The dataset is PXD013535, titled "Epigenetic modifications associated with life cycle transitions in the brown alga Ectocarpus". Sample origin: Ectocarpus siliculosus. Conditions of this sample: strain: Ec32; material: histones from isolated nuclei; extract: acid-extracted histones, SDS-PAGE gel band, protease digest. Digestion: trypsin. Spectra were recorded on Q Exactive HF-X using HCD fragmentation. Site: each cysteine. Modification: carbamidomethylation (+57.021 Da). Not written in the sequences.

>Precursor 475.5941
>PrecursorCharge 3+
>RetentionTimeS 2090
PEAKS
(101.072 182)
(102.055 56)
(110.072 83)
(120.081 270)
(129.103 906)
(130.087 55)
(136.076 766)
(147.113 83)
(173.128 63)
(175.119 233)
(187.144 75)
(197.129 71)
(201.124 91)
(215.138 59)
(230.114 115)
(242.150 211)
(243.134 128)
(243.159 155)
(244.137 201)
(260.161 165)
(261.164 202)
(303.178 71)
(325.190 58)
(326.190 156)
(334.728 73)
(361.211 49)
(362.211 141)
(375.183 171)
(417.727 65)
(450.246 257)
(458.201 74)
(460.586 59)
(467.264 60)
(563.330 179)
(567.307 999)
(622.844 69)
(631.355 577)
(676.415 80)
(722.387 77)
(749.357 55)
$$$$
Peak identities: 175.119 is y1, 303.178 is y2, 450.246 is y3, 563.330 is y4, 676.415 is y5, 567.307 is y9^2, 631.355 is y10^2, 749.357 is b6, 375.183 is b6^2, 622.844 is y10-NH3^2, 458.201 is internal-GRED, 101.072 is Q immonium, 102.055 is E immonium, 120.081 is F immonium, 136.076 is Y immonium
Proposed peptide: YKGREDILFQR (confidence 0.99)
Modified residues: none
Elemental formula: C64H101N19O18
Mass error: +2.3 ppm
Explained intensity: 54%
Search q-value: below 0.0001
Neutral mass: 1423.760 Da
Order taken from the database: G3-D6